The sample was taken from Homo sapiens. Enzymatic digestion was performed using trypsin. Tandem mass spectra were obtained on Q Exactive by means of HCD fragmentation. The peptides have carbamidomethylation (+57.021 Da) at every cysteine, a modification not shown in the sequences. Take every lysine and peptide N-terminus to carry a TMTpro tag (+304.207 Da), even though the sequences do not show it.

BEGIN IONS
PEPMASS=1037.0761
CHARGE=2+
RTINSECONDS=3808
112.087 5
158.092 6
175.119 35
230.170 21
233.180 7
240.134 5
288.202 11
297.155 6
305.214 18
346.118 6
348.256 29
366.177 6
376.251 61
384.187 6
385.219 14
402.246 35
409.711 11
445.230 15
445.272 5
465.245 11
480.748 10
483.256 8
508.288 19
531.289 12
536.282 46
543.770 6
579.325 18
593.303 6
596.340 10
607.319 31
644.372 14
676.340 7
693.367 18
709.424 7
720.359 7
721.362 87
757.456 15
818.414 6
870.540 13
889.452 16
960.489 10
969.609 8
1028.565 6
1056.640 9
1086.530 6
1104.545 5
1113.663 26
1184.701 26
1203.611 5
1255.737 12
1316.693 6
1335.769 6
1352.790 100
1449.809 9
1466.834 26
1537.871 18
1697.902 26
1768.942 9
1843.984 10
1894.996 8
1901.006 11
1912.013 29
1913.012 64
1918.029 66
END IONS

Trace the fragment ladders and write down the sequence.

With a charge of 2+, the precursor at m/z 1037.0761 amounts to 2072.138 Da as a neutral molecule.

y ions read from the C-terminal end; the starting point is water plus a proton (19.018):
y1 175.119: +156.101 = R
y2 288.202: +113.083 = L/I
y3 402.246: +114.044 = N
y4 531.289: +129.043 = E
y5 644.372: +113.083 = L/I
y6 757.456: +113.084 = L/I
y7 870.540: +113.084 = L/I
y8 969.609: +99.069 = V
y9 1056.640: +87.031 = S
y10 1113.663: +57.023 = G
y11 1184.701: +71.038 = A
y12 1255.737: +71.036 = A
y13 1352.790: +97.053 = P
y14 1466.834: +114.044 = N
y15 1537.871: +71.037 = A
y16 1697.902: +160.031 = C(+57.02)
Spacing between the final y ion and MH+: 375.24 = A with the terminal +304.21

b-ion ladder, read starting at the N-terminus, from a single proton (1.007):
b1 376.251: +375.244 = A with the terminal +304.21
b2 536.282: +160.031 = C(+57.02)
b3 607.319: +71.037 = A
b4 721.362: +114.043 = N
b5 818.414: +97.052 = P
b6 889.452: +71.038 = A
b7 960.489: +71.037 = A
b9 1104.545: +144.056 = possibly G + S
b10 1203.611: +99.066 = V
b11 1316.693: +113.082 = L/I

Assigned peptide ACANPAAGSVILLENLR, theoretical mass 2072.137 Da. Caveat: nothing in these steps tells L from I.

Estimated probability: 0.99
Fragment annotation: 112.087 -> R-NH3 immonium, 158.092 -> y1-NH3, 175.119 -> y1, 240.134 -> PAA internal, 288.202 -> y2, 297.155 -> PAAG internal, 305.214 -> tag ion, 346.118 -> CAN internal, 348.256 -> a1, 376.251 -> b1, 384.187 -> PAAGS internal, 385.219 -> y3-NH3, 402.246 -> y3, 483.256 -> PAAGSV internal, 508.288 -> a2, 531.289 -> y4, 536.282 -> b2, 579.325 -> a3, 607.319 -> b3, 644.372 -> y5, 693.367 -> a4, 721.362 -> b4, 757.456 -> y6, 818.414 -> b5, 870.540 -> y7, 889.452 -> b6, 960.489 -> b7, 969.609 -> y8, 1028.565 -> parent-NH3^2, 1056.640 -> y9, 1086.530 -> b9-H2O, 1104.545 -> b9, 1113.663 -> y10, 1184.701 -> y11, 1203.611 -> b10, 1255.737 -> y12, 1316.693 -> b11, 1335.769 -> y13-NH3, 1352.790 -> y13, 1449.809 -> y14-NH3, 1466.834 -> y14, 1537.871 -> y15, 1697.902 -> y16